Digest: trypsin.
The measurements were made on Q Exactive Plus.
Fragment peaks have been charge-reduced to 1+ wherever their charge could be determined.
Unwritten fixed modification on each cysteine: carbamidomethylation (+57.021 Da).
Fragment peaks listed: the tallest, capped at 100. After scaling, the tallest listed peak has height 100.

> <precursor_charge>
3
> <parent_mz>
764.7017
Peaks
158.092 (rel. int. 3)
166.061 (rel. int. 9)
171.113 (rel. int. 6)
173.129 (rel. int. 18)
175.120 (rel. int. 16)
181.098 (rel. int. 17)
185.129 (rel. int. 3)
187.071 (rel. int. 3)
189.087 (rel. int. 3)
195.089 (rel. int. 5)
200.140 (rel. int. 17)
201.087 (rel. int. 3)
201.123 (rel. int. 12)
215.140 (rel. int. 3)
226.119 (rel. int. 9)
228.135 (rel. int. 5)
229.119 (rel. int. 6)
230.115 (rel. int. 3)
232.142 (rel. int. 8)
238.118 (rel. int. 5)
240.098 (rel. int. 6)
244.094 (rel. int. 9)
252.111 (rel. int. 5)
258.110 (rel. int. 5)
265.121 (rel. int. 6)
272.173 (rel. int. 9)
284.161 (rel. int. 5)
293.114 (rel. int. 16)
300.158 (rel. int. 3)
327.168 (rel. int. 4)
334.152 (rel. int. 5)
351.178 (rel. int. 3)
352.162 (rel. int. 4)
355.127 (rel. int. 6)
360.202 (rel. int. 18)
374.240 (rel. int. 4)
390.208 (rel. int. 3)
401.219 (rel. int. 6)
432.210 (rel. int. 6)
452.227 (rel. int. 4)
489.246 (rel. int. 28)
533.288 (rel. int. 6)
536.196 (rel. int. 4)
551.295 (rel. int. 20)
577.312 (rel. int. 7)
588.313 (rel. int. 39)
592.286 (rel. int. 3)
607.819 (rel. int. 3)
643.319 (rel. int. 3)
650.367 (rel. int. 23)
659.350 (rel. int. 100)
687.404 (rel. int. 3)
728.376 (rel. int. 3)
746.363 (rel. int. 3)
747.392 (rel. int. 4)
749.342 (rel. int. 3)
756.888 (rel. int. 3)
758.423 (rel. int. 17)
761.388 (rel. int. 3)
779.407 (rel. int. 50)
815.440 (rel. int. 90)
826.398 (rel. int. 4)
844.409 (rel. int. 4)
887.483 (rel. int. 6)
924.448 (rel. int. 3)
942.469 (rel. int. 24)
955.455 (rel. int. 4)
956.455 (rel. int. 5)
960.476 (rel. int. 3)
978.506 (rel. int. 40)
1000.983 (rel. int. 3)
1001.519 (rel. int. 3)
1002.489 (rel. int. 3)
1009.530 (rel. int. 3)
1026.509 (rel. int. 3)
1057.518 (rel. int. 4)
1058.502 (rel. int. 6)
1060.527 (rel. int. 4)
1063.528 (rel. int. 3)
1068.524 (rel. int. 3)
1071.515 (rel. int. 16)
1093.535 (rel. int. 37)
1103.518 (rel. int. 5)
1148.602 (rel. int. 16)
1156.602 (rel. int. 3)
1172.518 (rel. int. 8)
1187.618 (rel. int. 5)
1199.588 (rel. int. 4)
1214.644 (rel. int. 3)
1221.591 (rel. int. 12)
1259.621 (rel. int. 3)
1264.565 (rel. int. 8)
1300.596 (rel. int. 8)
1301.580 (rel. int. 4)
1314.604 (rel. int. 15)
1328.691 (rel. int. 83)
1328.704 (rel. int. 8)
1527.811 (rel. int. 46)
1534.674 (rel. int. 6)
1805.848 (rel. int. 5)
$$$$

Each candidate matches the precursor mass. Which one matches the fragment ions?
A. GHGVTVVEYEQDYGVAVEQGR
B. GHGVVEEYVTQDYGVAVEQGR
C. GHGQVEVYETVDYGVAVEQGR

GHGVTVVEYEQDYGVAVEQGR, candidate A. Match counts for b and y ions: 24 for A, 18 for B and 15 for C.

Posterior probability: 0.99
Fragment assignments: 175.120: y1 +R, 232.142: y2 +G, 360.202: y3 +Q, 489.246: y4 +E, 588.313: y5 +V, 659.350: y6 +A, 758.423: y7 +V, 815.440: y8 +G, 978.506: y9 +Y, 1093.535: y10 +D, 1221.591: y11 +Q, 195.089: b2 +GH, 252.111: b3 +G, 351.178: b4 +V, 452.227: b5 +T, 551.295: b6 +V, 650.367: b7 +V, 779.407: b8 +E, 390.208: b8(2+), 942.469: b9 +Y, 1071.515: b10 +E, 1199.588: b11 +Q, 1314.604: b12 +D, 1534.674: b14 +YG, 158.092: y1-NH3, 533.288: b6-H2O, 171.113: VA internal, 173.129: VT-CO internal, 201.123: VT internal, 228.135: GVA internal, 229.119: VE internal, 230.115: EQ-CO internal, 240.098: EQ-H2O internal, 244.094: QD internal, 258.110: EQ internal, 265.121: EY-CO internal, 293.114: EY internal, 300.158: AVE internal